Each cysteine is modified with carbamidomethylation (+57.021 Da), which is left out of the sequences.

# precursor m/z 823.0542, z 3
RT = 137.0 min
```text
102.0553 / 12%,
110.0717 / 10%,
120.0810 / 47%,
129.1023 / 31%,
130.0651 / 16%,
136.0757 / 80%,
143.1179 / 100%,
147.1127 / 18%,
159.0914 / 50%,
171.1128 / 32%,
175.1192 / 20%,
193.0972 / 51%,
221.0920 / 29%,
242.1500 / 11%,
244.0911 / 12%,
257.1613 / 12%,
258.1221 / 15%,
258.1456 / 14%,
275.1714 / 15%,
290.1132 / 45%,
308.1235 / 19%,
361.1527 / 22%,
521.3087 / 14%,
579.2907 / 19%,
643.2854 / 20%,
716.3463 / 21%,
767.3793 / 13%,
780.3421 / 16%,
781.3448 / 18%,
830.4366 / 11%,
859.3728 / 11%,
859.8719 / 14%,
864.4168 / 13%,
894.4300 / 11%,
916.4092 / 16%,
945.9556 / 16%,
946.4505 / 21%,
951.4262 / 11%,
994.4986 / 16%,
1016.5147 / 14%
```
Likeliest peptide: GIENYYDDLDFKNIMDFVQK, probability 90%
Modified residues: none
Intensity explained: 52%
Cleavages seen: 9 of 19
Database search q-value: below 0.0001
Protein match: Tetraspanin-15 (Tspan15, F7BWT7)
Residues: 131-150
Protein's organism: Mus musculus
Order not shown by the fragments: G1-I2, E3-Y5, D7-K12, N13-I14, F17-V18
Ions assigned: [(102.0553, "immonium E"), (120.0810, "immonium F"), (129.1023, "y1-H2O"), (136.0757, "immonium Y"), (143.1179, "a2"), (147.1127, "y1"), (171.1128, "b2"), (244.0911, "internal-EN"), (257.1613, "y2-H2O"), (258.1456, "y2-NH3"), (275.1714, "y2"), (521.3087, "y4"), (767.3793, "y6"), (864.4168, "y14^2"), (916.4092, "b15^2"), (945.9556, "y15^2"), (946.4505, "y15^2 M+1"), (994.4986, "y8")]

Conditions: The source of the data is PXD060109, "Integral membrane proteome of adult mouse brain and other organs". The origin of the sample is Mus musculus. The sample: genotype: wild type; material: intestine; extract: integral membrane fraction (carbonate-extracted); time: adult. Peptides were generated by digestion with trypsin.